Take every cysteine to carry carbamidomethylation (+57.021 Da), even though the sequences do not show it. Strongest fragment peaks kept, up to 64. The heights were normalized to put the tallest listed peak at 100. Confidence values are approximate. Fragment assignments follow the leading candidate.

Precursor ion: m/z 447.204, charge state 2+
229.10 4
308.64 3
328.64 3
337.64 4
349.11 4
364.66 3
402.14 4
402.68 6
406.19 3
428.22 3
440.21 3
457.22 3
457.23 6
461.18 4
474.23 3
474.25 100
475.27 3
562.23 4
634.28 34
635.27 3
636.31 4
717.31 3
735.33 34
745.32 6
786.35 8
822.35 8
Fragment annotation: 349.11 int. STC | 402.14 b4-H2O | 402.68 y7-H2O(2+) | 457.23 y4-NH3 | 474.25 y4 | 634.28 y5 | 717.31 y6-H2O | 735.33 y6 | 822.35 y7
Match: ASTCPMAR, probability 99%
PTMs: only the fixed ones; Chemical formula: C34H60N12O12S2; Monoisotopic mass: 892.3895 Da; Source protein: Uncharacterized protein (A0A6M4B9X5); Order not fixed by the main ion series: P5-R8

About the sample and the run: Cleaved with trypsin. Spectrometer: timsTOF HT.